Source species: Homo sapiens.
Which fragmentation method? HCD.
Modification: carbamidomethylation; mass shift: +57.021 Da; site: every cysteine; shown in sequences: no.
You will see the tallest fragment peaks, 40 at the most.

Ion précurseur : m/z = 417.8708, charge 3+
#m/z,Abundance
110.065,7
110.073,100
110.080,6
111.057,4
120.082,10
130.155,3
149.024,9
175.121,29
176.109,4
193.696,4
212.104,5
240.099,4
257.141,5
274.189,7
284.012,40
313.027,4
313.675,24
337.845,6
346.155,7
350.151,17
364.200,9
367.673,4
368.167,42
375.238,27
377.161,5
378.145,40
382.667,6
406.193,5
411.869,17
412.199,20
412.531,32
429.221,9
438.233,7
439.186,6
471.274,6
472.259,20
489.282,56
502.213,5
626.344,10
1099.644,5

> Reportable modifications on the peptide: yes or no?
Yes. Mods: cyclisation to pyroglutamate on the N-terminus.

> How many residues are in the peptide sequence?
10 residues long.

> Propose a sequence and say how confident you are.
[-17.0265]-QEHFTHNTVR
Estimated probability: 0.99

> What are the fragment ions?
110.07 -> immonium H | 489.28 -> y4 | 378.15 -> b3 | 175.12 -> y1 | 375.24 -> y3 | 313.68 -> y5²⁺ | 472.26 -> y4-NH3 | 412.20 -> p-NH3³⁺ | 411.87 -> p-H2O³⁺ | 350.15 -> a3 | 120.08 -> immonium F | 626.34 -> y5 | 364.20 -> y6²⁺ | 429.22 -> y7-NH3²⁺ | 274.19 -> y2 | 471.27 -> y4-H2O | 439.19 -> b7²⁺ | 337.85 -> y8³⁺